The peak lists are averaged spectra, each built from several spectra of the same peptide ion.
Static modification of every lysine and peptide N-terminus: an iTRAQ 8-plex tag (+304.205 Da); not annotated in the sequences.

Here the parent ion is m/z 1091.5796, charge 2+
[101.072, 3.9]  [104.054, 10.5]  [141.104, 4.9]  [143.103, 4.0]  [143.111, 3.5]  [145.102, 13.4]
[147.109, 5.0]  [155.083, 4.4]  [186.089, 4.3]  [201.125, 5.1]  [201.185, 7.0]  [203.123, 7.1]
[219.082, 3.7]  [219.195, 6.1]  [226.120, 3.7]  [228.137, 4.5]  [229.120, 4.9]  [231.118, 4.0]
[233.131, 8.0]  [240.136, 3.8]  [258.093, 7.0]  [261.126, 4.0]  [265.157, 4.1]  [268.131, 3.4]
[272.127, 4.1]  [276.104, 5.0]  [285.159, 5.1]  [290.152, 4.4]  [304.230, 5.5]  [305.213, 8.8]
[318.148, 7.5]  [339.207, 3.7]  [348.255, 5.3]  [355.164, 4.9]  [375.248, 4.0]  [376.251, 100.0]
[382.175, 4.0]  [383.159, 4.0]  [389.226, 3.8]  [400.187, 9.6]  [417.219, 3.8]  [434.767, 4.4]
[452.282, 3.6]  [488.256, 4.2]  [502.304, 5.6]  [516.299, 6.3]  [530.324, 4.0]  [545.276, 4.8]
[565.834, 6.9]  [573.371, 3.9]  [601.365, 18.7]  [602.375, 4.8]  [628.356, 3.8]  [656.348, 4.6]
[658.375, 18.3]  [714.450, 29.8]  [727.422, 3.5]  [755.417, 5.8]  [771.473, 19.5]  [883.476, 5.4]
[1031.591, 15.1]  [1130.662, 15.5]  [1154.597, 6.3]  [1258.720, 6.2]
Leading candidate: APGAIGPYVQGVDLGSMVF
Certainty: confident, 99%
Calculated mass: 2181.1447 Da | Matched intensity: 70% | Cleavages seen: 9 of 18 | Protein match: Putative reactive intermediate deaminase TdcF (tdcF, P0AGL2)
Annotated peaks:
[101.072, 3.9][imm. Q]  [104.054, 10.5][imm. M]  [141.104, 4.9][?]  [143.103, 4.0][?]  [143.111, 3.5][?]  [145.102, 13.4][?]
[147.109, 5.0][?]  [155.083, 4.4][PG internal]  [186.089, 4.3][QG internal]  [201.125, 5.1][DL-CO internal]  [201.185, 7.0][?]  [203.123, 7.1][MV-CO internal]
[219.082, 3.7][SM internal]  [219.195, 6.1][?]  [226.120, 3.7][PGA internal]  [228.137, 4.5][VQ internal]  [229.120, 4.9][DL internal]  [231.118, 4.0][MV internal]
[233.131, 8.0][PY-CO internal]  [240.136, 3.8][?]  [258.093, 7.0][GSM-H2O internal]  [261.126, 4.0][PY internal]  [265.157, 4.1][y(2)]  [268.131, 3.4][?]
[272.127, 4.1][GVD internal]  [276.104, 5.0][GSM internal]  [285.159, 5.1][VQG internal]  [290.152, 4.4][?]  [304.230, 5.5][?]  [305.213, 8.8][tag ion]
[318.148, 7.5][GPY internal]  [339.207, 3.7][PGAI internal]  [348.255, 5.3][a(1)]  [355.164, 4.9][?]  [375.248, 4.0][?]  [376.251, 100.0][b(1)]
[382.175, 4.0][?]  [383.159, 4.0][?]  [389.226, 3.8][?]  [400.187, 9.6][QGVD internal]  [417.219, 3.8][GPYV internal]  [434.767, 4.4][?]
[452.282, 3.6][?]  [488.256, 4.2][PYVQ internal]  [502.304, 5.6][?]  [516.299, 6.3][?]  [530.324, 4.0][b(3)]  [545.276, 4.8][PYVQG internal]
[565.834, 6.9][?]  [573.371, 3.9][a(4)]  [601.365, 18.7][b(4)]  [602.375, 4.8][b(4) isotope]  [628.356, 3.8][?]  [656.348, 4.6][?]
[658.375, 18.3][?]  [714.450, 29.8][b(5)]  [727.422, 3.5][?]  [755.417, 5.8][?]  [771.473, 19.5][b(6)]  [883.476, 5.4][?]
[1031.591, 15.1][b(8)]  [1130.662, 15.5][b(9)]  [1154.597, 6.3][?]  [1258.720, 6.2][b(10)]

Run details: Derived from Escherichia coli. Precursor fragmentation: HCD.